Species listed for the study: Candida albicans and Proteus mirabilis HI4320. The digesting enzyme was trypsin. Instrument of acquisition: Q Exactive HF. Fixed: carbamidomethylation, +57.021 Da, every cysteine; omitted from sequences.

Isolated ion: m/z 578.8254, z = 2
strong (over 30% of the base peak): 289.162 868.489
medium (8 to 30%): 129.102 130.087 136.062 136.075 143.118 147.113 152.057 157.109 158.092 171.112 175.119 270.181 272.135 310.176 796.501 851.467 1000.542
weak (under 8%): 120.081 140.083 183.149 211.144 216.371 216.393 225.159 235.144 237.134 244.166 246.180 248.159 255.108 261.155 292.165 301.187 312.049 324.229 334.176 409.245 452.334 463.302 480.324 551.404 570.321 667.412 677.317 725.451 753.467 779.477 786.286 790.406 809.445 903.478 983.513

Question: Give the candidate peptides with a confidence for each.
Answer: {"RPILVSSDNR": 0.99}

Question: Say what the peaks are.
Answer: y1-H2O 157.109, y1-NH3 158.092, y1 175.119, internal PI-CO 183.149, internal PI 211.144, b2-NH3 237.134, y2-NH3 272.135, y2 289.162, internal PIL 324.229, a4 452.334, b4-NH3 463.302, b4 480.324, y6 677.317, b7 753.467, y7 790.406, b8-NH3 851.467, b8 868.489, y9-NH3 983.513, y9 1000.542

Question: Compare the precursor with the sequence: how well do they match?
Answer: We calculate m/z 578.8253, so the error is +0.2 ppm.

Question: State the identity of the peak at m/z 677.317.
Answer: Assignment for m/z 677.317: y6, i.e. the last 6 residues (VSSDNR), charge 1+.

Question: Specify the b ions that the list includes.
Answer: b4, b7 and b8.